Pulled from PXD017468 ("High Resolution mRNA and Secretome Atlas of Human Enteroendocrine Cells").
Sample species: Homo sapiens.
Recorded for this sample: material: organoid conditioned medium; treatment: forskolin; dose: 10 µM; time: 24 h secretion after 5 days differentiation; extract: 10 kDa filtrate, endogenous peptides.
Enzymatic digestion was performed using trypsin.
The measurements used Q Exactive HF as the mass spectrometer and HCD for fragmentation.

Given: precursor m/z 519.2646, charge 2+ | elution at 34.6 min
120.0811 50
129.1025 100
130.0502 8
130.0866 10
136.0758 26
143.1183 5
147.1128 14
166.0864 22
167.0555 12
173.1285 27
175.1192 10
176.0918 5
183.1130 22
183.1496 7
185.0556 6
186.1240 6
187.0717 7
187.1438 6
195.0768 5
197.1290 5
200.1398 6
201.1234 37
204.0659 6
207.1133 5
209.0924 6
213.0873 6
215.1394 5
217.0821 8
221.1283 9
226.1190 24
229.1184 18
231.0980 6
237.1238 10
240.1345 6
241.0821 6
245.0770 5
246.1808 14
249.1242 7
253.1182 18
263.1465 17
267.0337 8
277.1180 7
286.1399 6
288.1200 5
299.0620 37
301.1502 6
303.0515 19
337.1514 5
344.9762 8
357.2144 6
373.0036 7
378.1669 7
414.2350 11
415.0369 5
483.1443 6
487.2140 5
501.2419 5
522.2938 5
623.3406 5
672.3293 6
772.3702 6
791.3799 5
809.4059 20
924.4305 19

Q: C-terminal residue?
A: That is lysine (K).

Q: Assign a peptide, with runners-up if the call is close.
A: LDGETFEVK
Match confidence: secure

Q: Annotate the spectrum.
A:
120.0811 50 F immonium
129.1025 100 y1-H2O
130.0502 8 ?
130.0866 10 y1-NH3
136.0758 26 ?
143.1183 5 ?
147.1128 14 y1
166.0864 22 ?
167.0555 12 ?
173.1285 27 ?
175.1192 10 ?
176.0918 5 ?
183.1130 22 ?
183.1496 7 ?
185.0556 6 ?
186.1240 6 ?
187.0717 7 ?
187.1438 6 ?
195.0768 5 ?
197.1290 5 ?
200.1398 6 ?
201.1234 37 a2
204.0659 6 ?
207.1133 5 ?
209.0924 6 ?
213.0873 6 ?
215.1394 5 ?
217.0821 8 ?
221.1283 9 ?
226.1190 24 ?
229.1184 18 b2
231.0980 6 ?
237.1238 10 ?
240.1345 6 ?
241.0821 6 ?
245.0770 5 ?
246.1808 14 y2
249.1242 7 ?
253.1182 18 ?
263.1465 17 ?
267.0337 8 ?
277.1180 7 ?
286.1399 6 b3
288.1200 5 internal GET
299.0620 37 ?
301.1502 6 ?
303.0515 19 ?
337.1514 5 ?
344.9762 8 ?
357.2144 6 y3-H2O
373.0036 7 ?
378.1669 7 internal ETF
414.2350 11 ?
415.0369 5 ?
483.1443 6 ?
487.2140 5 ?
501.2419 5 ?
522.2938 5 y4
623.3406 5 y5
672.3293 6 ?
772.3702 6 ?
791.3799 5 ?
809.4059 20 y7
924.4305 19 y8